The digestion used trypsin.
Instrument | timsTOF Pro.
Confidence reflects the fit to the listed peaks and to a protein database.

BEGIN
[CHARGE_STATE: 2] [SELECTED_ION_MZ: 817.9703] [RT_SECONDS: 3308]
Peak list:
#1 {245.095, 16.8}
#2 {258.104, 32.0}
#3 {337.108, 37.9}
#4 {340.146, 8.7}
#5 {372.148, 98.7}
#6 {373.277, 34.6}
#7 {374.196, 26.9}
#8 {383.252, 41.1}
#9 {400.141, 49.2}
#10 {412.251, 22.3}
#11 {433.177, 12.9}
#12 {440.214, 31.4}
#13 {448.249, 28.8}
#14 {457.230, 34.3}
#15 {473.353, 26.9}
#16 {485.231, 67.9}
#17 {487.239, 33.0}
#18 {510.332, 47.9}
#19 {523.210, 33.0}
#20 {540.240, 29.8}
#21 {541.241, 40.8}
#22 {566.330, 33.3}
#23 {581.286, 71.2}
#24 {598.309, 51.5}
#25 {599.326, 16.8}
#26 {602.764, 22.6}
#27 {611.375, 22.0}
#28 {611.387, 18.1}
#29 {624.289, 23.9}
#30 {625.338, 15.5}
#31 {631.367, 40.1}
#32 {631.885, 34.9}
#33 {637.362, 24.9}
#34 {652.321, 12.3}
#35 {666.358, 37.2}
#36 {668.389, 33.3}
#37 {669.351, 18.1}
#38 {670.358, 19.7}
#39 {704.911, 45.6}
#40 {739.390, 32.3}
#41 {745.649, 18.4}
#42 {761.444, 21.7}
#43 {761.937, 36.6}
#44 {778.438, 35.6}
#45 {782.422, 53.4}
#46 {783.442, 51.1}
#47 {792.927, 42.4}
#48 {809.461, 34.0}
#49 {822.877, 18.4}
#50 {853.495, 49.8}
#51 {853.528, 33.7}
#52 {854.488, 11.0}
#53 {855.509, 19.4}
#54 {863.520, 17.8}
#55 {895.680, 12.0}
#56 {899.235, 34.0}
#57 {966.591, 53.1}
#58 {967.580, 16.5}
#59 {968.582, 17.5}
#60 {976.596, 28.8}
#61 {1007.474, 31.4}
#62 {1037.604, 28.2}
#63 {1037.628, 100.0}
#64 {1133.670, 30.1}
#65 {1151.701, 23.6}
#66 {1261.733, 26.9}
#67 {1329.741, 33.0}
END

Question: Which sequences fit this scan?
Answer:
* INEQLALLETHLLK: 99%

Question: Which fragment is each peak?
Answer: b3-NH3 (340.15); int(NEQ) (372.15); y3 (373.28); b4 (485.23); y4 (510.33); b5-NH3 (581.29); b5 (598.31); y5 (611.39); y11-NH3(2+) (631.37); b6-NH3 (652.32); b6 (669.35); y13(2+) (761.44); b7 (782.42); precursor-NH3(2+) (809.46); y7 (853.53); y8 (966.59); y9 (1037.63); y10-NH3 (1133.67); y11-NH3 (1261.73)

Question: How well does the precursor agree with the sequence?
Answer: Expected m/z 817.9774; deviation -8.7 ppm.

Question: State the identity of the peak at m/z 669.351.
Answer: m/z 669.351 is assigned as b6, that is, the first 6 residues (INEQLA), charge 1+.